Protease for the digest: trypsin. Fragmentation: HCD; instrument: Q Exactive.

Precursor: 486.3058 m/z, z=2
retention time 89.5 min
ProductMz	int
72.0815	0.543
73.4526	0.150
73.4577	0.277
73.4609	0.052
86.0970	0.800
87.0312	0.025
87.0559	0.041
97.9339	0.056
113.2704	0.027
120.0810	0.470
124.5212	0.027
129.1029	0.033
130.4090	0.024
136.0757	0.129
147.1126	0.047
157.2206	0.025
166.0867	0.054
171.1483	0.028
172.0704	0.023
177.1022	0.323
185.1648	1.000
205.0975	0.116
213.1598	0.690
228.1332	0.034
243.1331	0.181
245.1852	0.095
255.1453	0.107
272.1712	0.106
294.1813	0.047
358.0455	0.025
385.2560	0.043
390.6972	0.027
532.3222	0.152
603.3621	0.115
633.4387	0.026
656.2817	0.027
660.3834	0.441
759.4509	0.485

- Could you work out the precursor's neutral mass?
  In daltons, 970.597, from (m/z − 1.00728) × 2.

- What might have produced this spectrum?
  - LVVGAFIPR: 99%

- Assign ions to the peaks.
  185.1648,a2
86.0970,L/I immonium
213.1598,b2
72.0815,V immonium
759.4509,y7
120.0810,F immonium
660.3834,y6
532.3222,y4
603.3621,y5
255.1453,y2-NH3
272.1712,y2
385.2560,y3
228.1332,int VGA